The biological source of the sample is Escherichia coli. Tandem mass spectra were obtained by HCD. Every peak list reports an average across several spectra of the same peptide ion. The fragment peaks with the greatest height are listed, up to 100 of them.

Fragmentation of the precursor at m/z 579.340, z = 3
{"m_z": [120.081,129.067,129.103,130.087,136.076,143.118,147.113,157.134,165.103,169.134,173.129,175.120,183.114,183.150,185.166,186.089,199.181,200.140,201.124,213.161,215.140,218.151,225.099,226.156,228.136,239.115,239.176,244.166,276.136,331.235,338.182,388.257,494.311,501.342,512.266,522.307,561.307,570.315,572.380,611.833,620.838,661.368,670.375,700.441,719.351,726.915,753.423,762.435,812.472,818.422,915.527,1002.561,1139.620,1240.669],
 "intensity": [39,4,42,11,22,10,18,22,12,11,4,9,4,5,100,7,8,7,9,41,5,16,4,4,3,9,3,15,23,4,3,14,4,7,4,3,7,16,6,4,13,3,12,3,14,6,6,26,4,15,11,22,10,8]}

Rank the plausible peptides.
1) LVAIVTHSSQQALGLAK | secure

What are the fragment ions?
129.103,y1-H2O+
130.087,y1-NH3+
147.113,y1+
185.166,a2+
200.140,y2-H2O+
201.124,y2-NH3+
213.161,b2+
218.151,y2+
225.099,int HS
239.115,int TH
331.235,y3+
338.182,int VTH
388.257,y4+
501.342,y5+
561.307,y11-H2O++
570.315,y11++
572.380,y6+
611.833,y12-H2O++
620.838,y12++
661.368,y13-H2O++
670.375,y13++
700.441,y7+
726.915,y14++
753.423,y15-H2O++
762.435,y15++
915.527,y9+
1002.561,y10+
1139.620,y11+
1240.669,y12+

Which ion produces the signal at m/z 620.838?
The annotation at m/z 620.838 is y12++, which stands for the last 12 residues (THSSQQALGLAK), charge 2+.